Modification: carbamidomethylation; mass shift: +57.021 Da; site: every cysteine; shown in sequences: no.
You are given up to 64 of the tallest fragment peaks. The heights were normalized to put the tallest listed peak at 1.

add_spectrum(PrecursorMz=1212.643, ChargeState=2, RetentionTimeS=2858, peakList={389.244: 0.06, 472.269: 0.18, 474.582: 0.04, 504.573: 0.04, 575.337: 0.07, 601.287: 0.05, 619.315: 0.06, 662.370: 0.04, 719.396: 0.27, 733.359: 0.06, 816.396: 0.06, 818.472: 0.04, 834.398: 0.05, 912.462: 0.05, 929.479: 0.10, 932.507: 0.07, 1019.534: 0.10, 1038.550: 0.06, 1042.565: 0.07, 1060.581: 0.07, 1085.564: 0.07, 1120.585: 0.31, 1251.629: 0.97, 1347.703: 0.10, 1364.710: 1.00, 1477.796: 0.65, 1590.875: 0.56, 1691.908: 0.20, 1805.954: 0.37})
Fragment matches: y(3) +IEK at 389.244 | y(5) +SV at 575.337 | y(6) +S at 662.370 | y(7) +G at 719.396 | y(8) +V at 818.472 | y(9) +N at 932.507 | y(10) +S at 1019.534 | y(11) +T at 1120.585 | y(12) +M at 1251.629 | y(13) +I at 1364.710 | y(14) +L at 1477.796 | y(15) +L at 1590.875 | y(16) +T at 1691.908 | y(17) +N at 1805.954 | b(5) at 619.315 | b(6) +N at 733.359 | b(7) +T at 834.398 | b(9) +LL at 1060.581 | y(13)-NH3 at 1347.703 | b(5)-H2O at 601.287 | b(7)-H2O at 816.396 | b(8)-H2O at 929.479 | b(9)-H2O at 1042.565
Interpretation: TVDFK[+27.9949]NTLLIMTSNVGSSVIEK
Assignment confidence: strong
Molecular formula: C106H178N26O36S | Matched intensity: 92% | Backbone bonds with an ion: 14 of 21 | Precursor neutral mass: 2423.271 Da | Residues the ladder does not order: T1-K5, S18-V19, I20-K22

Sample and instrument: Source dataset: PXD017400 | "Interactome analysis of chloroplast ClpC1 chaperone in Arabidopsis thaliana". The sample was obtained from Arabidopsis thaliana. Sample conditions: material: rosette leaf, StrepTactin affinity eluate. Protease: trypsin. Note that the instrument was Q Exactive.